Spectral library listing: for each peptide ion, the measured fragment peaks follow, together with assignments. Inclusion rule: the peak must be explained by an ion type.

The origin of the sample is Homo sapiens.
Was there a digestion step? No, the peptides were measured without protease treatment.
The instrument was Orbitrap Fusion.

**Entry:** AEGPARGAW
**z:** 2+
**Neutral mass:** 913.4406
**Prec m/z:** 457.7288
M/Z, int, label
102.054, 13, imm. E
127.087, 3, int. GP-CO
155.082, 13, int. GP
159.092, 5, imm. W
173.092, 33, a2
201.087, 14, b2
205.097, 6, y1
226.119, 2, int. GPA
258.109, 2, b3
329.177, 7, y6^2
382.221, 5, int. GPAR
453.257, 2, int. PARGA
472.231, 4, y4-NH3
489.257, 6, y4
560.295, 21, y5
611.326, 2, a7
621.313, 6, b7-H2O
639.323, 4, b7
657.348, 22, y6
682.364, 11, a8
697.343, 4, y7-NH3
710.359, 2, b8
714.369, 100, y7
825.399, 5, y8-H2O
843.414, 5, y8
Estimated probability: 99%

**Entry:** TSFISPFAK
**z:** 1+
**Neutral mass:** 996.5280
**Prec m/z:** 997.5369
M/Z, int, label
147.113, 3, y1
157.097, 2, int. SP-CO
185.092, 3, int. SP
189.087, 3, b2
200.140, 2, y2-H2O
201.123, 6, int. IS
217.134, 14, int. PF-CO
218.150, 28, y2
233.165, 7, int. FI-CO
235.108, 3, int. SF
245.129, 25, int. PF
261.160, 3, int. FI
298.176, 2, int. ISP
314.151, 8, int. SPF-H2O
316.166, 22, int. PFA
332.160, 15, int. SPF
336.155, 16, b3
348.191, 9, int. SFI
365.218, 19, y3
403.198, 13, int. SPFA
421.242, 6, a4
444.260, 5, y4-H2O
449.240, 3, b4
462.271, 100, y4
518.260, 4, b5-H2O
531.292, 11, y5-H2O
536.274, 3, b5
549.304, 42, y5
662.389, 4, y6
809.458, 3, y7
Estimated probability: 99%

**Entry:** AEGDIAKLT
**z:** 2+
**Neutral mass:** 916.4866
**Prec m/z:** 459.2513
M/Z, int, label
102.055, 41, y1-H2O
120.065, 9, y1
173.092, 100, a2
201.088, 37, b2
215.139, 5, y2-H2O
233.150, 5, y2
258.109, 4, b3
284.089, 7, int. EGD-H2O
286.140, 37, int. GDI
302.100, 5, int. EGD
313.224, 14, int. IAK
343.235, 4, y3-H2O
357.177, 24, int. GDIA
361.244, 21, y3
373.135, 8, b4
426.308, 12, int. IAKL
432.283, 13, y4
468.211, 6, b5-H2O
545.369, 5, y5
717.419, 6, y7
Estimated probability: 99%

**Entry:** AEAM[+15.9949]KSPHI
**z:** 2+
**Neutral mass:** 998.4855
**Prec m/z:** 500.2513
M/Z, int, label
102.055, 13, imm. E
110.071, 29, imm. H
173.092, 85, a2
201.087, 91, b2
207.124, 7, int. PH-CO
219.079, 8, int. AM[+15.9949]
235.119, 23, int. PH
269.160, 54, y2
272.125, 16, b3
366.214, 100, y3
368.213, 14, y7-CH4SO^2
400.211, 16, y7^2
453.245, 21, y4
581.341, 38, y5
664.378, 20, y6-CH4SO
728.381, 19, y6
735.415, 47, y7-CH4SO
799.409, 16, y7
Estimated probability: 99%

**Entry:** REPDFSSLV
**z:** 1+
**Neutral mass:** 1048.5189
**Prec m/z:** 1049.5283
M/Z, int, label
286.151, 14, b2
383.203, 3, b3
481.200, 14, b4-NH3
498.233, 56, b4
715.307, 4, b6-NH3
764.381, 6, y7
904.451, 8, a8
932.442, 22, b8
1031.515, 15, precursor-H2O
1032.500, 100, precursor-NH3
Estimated probability: 99%